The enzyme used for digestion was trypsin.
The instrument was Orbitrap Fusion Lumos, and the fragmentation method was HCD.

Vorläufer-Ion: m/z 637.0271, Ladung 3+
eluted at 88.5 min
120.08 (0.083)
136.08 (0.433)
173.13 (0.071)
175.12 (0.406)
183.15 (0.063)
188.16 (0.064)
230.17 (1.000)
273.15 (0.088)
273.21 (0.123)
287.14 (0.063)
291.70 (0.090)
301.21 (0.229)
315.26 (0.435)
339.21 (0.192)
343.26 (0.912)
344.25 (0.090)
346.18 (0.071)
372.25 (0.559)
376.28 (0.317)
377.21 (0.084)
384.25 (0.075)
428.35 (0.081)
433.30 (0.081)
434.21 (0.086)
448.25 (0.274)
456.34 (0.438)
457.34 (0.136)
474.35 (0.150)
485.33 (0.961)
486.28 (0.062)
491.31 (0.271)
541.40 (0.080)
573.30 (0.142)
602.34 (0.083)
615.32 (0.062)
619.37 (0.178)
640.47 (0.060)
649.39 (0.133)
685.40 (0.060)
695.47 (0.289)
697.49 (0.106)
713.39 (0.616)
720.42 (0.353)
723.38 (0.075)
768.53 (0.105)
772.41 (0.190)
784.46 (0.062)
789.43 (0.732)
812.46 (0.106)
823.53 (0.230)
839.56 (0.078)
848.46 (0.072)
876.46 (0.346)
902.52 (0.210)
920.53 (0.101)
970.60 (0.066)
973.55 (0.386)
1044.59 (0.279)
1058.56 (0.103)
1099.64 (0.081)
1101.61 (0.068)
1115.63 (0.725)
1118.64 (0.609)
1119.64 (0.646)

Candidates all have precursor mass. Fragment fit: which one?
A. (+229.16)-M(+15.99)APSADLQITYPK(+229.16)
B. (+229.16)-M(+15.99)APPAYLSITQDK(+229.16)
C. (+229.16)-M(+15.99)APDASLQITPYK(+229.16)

Choice B, (+229.16)-M(+15.99)APPAYLSITQDK(+229.16). Matching the b and y ions to the spectrum gives 3 for A, 9 for B and 3 for C.

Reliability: 0.99
Identified fragments: 136.08 Y immonium; 230.17 intact tag; 376.28 y1+; 377.21 b1+; 384.25 b2-CH4SO+; 448.25 b2+; 491.31 y2+; 602.34 y3-NH3+; 619.37 y3+; 649.39 b5-CH4SO+; 685.40 a5+; 713.39 b5+; 720.42 y4+; 812.46 b6-CH4SO+; 848.46 a6+; 876.46 b6+; 902.52 y6-H2O+; 920.53 y6+; 1058.56 b8-H2O+
Likely also present: (+229.16)-AAIPLQFER (2+, m/z 637.38): 175.12 y1+; 372.25 b2+; 485.33 b3+; 695.47 b5+; 789.43 y6+; 823.53 b6+; 970.60 b7+; 973.55 y8+; 1099.64 b8+